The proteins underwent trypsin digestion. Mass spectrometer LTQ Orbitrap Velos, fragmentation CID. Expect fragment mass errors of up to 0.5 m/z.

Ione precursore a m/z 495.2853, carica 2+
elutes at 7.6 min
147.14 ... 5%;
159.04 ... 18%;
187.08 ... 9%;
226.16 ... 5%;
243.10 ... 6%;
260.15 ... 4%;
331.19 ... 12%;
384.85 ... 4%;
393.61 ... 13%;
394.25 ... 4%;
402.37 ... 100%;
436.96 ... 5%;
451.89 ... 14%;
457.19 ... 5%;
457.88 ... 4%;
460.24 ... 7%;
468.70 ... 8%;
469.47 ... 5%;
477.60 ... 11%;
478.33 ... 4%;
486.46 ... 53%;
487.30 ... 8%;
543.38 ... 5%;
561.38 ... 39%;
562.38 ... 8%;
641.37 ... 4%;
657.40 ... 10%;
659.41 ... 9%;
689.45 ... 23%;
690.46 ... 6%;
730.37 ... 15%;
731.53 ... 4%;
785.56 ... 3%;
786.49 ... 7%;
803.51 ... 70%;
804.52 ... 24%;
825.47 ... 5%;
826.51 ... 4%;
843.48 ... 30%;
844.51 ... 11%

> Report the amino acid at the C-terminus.
It is lysine (K).

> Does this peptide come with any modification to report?
No, none to report.

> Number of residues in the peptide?
9 residues long.

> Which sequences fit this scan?
SVNKTEAIK
Assignment confidence: 99%
Other candidates: none

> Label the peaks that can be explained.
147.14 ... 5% y1;
159.04 ... 18% a2;
187.08 ... 9% b2;
226.16 ... 5% ?;
243.10 ... 6% y2-NH3;
260.15 ... 4% y2;
331.19 ... 12% y3;
384.85 ... 4% ?;
393.61 ... 13% ?;
394.25 ... 4% ?;
402.37 ... 100% y7^2;
436.96 ... 5% ?;
451.89 ... 14% y8^2;
457.19 ... 5% ?;
457.88 ... 4% ?;
460.24 ... 7% y4;
468.70 ... 8% ?;
469.47 ... 5% ?;
477.60 ... 11% ?;
478.33 ... 4% ?;
486.46 ... 53% parent-H2O^2;
487.30 ... 8% ?;
543.38 ... 5% y5-H2O;
561.38 ... 39% y5;
562.38 ... 8% y5 13C;
641.37 ... 4% b6-H2O;
657.40 ... 10% ?;
659.41 ... 9% b6;
689.45 ... 23% y6;
690.46 ... 6% y6 13C;
730.37 ... 15% b7;
731.53 ... 4% b7 13C;
785.56 ... 3% y7-H2O;
786.49 ... 7% y7-NH3;
803.51 ... 70% y7;
804.52 ... 24% y7 13C;
825.47 ... 5% b8-H2O;
826.51 ... 4% ?;
843.48 ... 30% b8;
844.51 ... 11% b8 13C